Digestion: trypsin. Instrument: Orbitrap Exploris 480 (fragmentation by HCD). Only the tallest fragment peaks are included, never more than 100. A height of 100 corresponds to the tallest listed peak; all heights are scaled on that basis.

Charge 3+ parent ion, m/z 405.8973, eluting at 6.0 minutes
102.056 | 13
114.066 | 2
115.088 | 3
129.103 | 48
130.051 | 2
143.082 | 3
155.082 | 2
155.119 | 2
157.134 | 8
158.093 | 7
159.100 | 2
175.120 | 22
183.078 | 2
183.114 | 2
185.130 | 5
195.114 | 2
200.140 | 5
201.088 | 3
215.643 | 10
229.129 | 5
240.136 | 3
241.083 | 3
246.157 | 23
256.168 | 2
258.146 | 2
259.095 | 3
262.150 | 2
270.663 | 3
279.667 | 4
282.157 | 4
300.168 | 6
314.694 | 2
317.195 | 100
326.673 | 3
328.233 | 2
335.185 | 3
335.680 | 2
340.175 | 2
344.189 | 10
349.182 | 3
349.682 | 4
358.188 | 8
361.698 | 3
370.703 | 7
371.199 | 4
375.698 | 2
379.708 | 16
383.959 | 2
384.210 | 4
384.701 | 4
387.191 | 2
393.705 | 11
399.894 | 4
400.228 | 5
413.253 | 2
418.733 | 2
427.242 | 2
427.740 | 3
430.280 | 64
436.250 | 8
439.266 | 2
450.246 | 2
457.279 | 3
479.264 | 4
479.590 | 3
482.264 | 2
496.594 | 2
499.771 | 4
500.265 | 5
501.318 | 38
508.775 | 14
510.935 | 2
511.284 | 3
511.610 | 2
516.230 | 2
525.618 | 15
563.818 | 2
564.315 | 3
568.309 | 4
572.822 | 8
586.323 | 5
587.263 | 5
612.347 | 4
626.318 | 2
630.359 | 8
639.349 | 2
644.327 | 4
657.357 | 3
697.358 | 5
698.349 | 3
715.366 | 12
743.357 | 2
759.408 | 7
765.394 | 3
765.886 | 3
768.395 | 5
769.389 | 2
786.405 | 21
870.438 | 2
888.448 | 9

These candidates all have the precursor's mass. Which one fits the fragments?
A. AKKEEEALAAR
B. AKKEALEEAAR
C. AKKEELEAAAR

It is A, AKKEEEALAAR. Count of matched b and y ions: 21 for A, 12 for B and 14 for C.

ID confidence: almost certain, 99%
Annotation: 102.06 (imm E) | 115.09 (internal-AA-CO) | 143.08 (internal-AA) | 157.13 (internal-AL-CO) | 158.09 (y1-NH3) | 159.10 (y3 2+) | 175.12 (y1) | 183.08 (internal-EA-H2O) | 183.11 (b2-NH3) | 185.13 (internal-AL) | 200.14 (b2) | 201.09 (internal-EA) | 215.64 (y4 2+) | 229.13 (y2-NH3) | 240.14 (internal-KE-H2O) | 241.08 (internal-EE-H2O) | 246.16 (y2) | 256.17 (internal-ALA) | 258.15 (internal-KE) | 259.10 (internal-EE) | 300.17 (y3-NH3) | 317.20 (y3) | 328.23 (b3) | 349.18 (b6-H2O 2+) | 358.19 (b6 2+) | 371.20 (y7-H2O 2+) | 384.70 (b7-H2O 2+) | 387.19 (internal-KEE) | 393.71 (b7 2+) | 399.89 (parent-H2O 3+) | 400.23 (parent-H2O 3+ isotope) | 413.25 (y4-NH3) | 430.28 (y4) | 439.27 (b4-H2O) | 450.25 (b8 2+) | 457.28 (b4) | 499.77 (y9-H2O 2+) | 500.27 (y9-NH3 2+) | 501.32 (y5) | 508.78 (y9 2+) | 516.23 (internal-KEEE) | 563.82 (y10-H2O 2+) | 564.32 (y10-NH3 2+) | 568.31 (b5-H2O) | 572.82 (y10 2+) | 586.32 (b5) | 612.35 (y6-H2O) | 630.36 (y6) | 697.36 (b6-H2O) | 715.37 (b6) | 759.41 (y7) | 768.40 (b7-H2O) | 786.41 (b7) | 870.44 (y8-H2O) | 888.45 (y8)